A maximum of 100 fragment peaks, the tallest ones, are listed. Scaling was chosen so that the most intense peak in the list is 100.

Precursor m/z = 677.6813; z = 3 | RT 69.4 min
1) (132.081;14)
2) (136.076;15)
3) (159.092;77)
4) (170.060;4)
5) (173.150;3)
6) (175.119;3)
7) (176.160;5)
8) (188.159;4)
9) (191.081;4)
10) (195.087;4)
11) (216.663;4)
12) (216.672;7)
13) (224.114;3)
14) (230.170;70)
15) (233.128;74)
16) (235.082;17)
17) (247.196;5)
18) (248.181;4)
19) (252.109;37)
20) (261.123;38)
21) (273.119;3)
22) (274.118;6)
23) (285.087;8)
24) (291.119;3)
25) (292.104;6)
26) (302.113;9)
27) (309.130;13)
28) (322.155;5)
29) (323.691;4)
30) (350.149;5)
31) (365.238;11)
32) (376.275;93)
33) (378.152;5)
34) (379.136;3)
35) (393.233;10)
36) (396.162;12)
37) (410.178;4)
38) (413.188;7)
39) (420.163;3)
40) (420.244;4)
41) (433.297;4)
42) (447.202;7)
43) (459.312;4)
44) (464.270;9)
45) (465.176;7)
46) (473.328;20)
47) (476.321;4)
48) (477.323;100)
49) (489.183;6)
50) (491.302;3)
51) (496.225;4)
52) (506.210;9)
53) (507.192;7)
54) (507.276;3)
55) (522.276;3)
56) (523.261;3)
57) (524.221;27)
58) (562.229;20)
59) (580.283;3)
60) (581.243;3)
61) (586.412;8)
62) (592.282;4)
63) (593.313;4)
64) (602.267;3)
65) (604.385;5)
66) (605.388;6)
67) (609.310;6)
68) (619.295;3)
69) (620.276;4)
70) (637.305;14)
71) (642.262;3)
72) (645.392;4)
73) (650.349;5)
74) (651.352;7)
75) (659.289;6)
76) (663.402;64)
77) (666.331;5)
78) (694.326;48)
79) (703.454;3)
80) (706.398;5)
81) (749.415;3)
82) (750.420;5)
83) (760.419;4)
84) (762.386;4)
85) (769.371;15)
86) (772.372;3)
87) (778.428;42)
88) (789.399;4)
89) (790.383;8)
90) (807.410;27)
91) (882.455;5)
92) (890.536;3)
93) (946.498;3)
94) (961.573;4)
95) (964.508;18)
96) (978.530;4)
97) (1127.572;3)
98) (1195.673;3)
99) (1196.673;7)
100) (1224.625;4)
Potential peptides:
  NHGSQIGIPYWDWTK[+229.1629]: confident, 99%
Modified residues: a TMT 6/10/11-plex tag on K15; Formula: C92[13C]4H136N23[15N]O25; Error: +0.4 ppm; Bonds covered: 13 of 14; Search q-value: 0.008; Source protein: Hemocyanin type 1 (A0A7R6RYX0); Residues: 3010-3024
Fragment ions: 136.076: Imm-Y, 159.092: Imm-W, 195.087: internal-HG, 224.114: a2, 230.170: tag ion, 233.128: internal-PY-CO, 235.082: b2-NH3, 252.109: b2, 261.123: internal-PY, 273.119: internal-GSQ, 274.118: internal-WD-CO, 291.119: b3-H2O, 292.104: b3-NH3, 302.113: internal-WD, 309.130: b3, 322.155: internal-YW-CO, 323.691: y3-NH3^2, 350.149: internal-YW, 376.275: y1, 378.152: b4-H2O, 379.136: b4-NH3, 396.162: b4, 410.178: internal-HGSQ, 447.202: internal-PYW, 459.312: y2-H2O, 465.176: internal-YWD, 477.323: y2, 496.225: a5, 506.210: b5-H2O, 507.192: b5-NH3, 524.221: b5, 562.229: internal-PYWD, 609.310: a6, 619.295: b6-H2O, 620.276: b6-NH3, 637.305: b6, 645.392: y3-H2O, 663.402: y3, 666.331: a7, 694.326: b7, 760.419: y4-H2O, 778.428: y4, 789.399: b8-H2O, 790.383: b8-NH3, 807.410: b8, 946.498: y5-H2O, 964.508: y5, 1127.572: y6, 1224.625: y7

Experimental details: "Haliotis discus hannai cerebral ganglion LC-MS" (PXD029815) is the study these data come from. The sample analysed here came from Haliotis discus hannai. The sample: run type: fraction series; material: cerebral ganglion; time of day: 00:00 (group D) and 12:00 (group L) mixed in TMT set. The protease here was trypsin. The peptide ions were fragmented by HCD; the mass spectrometer was LTQ FT.